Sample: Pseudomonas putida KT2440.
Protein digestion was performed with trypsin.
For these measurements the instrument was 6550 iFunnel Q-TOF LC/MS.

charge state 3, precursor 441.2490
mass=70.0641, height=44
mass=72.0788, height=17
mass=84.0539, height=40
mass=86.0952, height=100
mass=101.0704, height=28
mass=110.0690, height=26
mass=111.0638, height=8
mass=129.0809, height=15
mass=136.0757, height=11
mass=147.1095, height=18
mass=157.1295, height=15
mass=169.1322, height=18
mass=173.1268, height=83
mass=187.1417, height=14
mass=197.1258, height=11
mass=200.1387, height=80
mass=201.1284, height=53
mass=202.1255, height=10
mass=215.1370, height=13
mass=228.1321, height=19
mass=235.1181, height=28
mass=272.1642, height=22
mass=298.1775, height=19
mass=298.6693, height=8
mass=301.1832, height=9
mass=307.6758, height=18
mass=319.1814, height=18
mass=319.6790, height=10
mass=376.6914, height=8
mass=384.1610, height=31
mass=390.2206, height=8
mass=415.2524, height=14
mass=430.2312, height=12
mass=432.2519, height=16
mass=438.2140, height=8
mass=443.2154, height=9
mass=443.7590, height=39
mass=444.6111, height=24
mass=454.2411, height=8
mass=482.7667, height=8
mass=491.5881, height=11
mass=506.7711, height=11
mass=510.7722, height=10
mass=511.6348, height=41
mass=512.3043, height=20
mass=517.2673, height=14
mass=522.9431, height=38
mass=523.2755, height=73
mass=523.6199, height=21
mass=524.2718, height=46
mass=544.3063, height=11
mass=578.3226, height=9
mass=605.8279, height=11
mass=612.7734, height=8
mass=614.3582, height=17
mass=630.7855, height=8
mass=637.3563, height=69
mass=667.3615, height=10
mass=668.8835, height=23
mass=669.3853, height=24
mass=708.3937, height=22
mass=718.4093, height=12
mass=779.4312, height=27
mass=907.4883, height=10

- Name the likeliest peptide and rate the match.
  ITTVQAAIDYVK
How sure: secure

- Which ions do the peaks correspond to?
  Imm-V 72.0788, Imm-L/I 86.0952, Imm-Q 101.0704, Imm-Y 136.0757, a2 187.1417, b2-H2O 197.1258, b2 215.1370, b3-H2O 298.1775, y5^2 319.1814, y7^2 390.2206, b4 415.2524, TTVQ internal 430.2312, y4 524.2718, y5 637.3563, y6 708.3937, y7 779.4312, y8 907.4883

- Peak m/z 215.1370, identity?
  m/z: 215.1370 | Ion: b2 | Description: the first 2 residues (IT), charge 1+

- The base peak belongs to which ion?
  The peak at m/z 86.0952 belongs to Imm-L/I, i.e. the immonium ion of leucine or isoleucine.